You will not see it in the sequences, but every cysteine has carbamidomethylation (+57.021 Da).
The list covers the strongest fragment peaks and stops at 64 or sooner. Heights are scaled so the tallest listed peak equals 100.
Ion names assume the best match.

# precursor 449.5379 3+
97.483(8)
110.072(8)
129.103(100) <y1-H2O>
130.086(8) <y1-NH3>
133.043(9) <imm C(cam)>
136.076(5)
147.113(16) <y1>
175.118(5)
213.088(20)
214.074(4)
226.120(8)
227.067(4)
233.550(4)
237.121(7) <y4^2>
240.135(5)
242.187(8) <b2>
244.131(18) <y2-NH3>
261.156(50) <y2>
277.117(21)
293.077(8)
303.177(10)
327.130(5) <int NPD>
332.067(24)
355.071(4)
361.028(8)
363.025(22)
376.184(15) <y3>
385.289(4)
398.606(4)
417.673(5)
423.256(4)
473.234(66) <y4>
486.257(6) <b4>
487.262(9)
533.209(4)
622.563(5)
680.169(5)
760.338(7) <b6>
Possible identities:
1. LKEDCNNPDNK (99%)
Monoisotopic mass: 1345.5932 Da; Error: -1.0 ppm; Intensity explained: 60%; Cleavages seen: 7 of 10; Protein match: SH3 domain-binding protein 4 (Sh3bp4, Q921I6); Position in protein: 804-814; Organism: Mus musculus

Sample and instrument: organism=Mus musculus. Recorded for this sample: strain: Pkd1 flox/flox; Pax8rtTA; TetOCre; material: primary kidney cell culture; extract: anti-Anks3 immunoprecipitate, 75 kDa gel band. Digestion of the proteins employed trypsin. Recorded on Q Exactive Plus.